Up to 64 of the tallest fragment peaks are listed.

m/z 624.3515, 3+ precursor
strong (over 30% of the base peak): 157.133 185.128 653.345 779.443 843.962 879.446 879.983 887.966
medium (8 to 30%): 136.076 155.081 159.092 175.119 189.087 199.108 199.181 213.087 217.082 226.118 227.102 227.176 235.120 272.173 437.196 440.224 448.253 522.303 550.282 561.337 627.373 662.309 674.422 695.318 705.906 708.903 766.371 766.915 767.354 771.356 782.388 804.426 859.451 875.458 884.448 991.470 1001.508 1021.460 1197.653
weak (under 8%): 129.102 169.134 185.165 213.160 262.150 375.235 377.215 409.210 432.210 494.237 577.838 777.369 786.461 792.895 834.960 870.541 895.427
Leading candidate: LAEFGRPETPVLLATTR (confidence 0.99)
Mass error: +0.8 ppm | Share of listed intensity explained: 31% | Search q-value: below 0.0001 | Residues whose order the peaks leave open: L1-A2, G5-T9, P10-V11
Matched peaks:
157.133: a_2
175.119: y_1
185.128: b_2
377.215: y_3
440.224: int(GRPE)
448.253: y_4
561.337: y_5
674.422: y_6
705.906: y_13^2
779.443: y_14^2
834.960: y_15-H2O^2
843.962: y_15^2
870.541: y_8
1001.508: b_9
Probably mixed in: SELPHMAPQPEMFISR (3+, m/z 623.97): b_2 217.082, y_2 262.150, y_3 375.235, y_4 522.303, y_5 653.345, b_6 695.318, y_6 782.388, y_7 879.446, b_9 991.470

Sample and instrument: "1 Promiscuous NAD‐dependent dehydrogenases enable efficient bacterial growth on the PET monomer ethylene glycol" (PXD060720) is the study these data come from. Sample: Paracoccus denitrificans SD1. The sample: material: cells. Proteins were digested with trypsin. The instrument in this experiment was Orbitrap Exploris 480; ions were fragmented by HCD.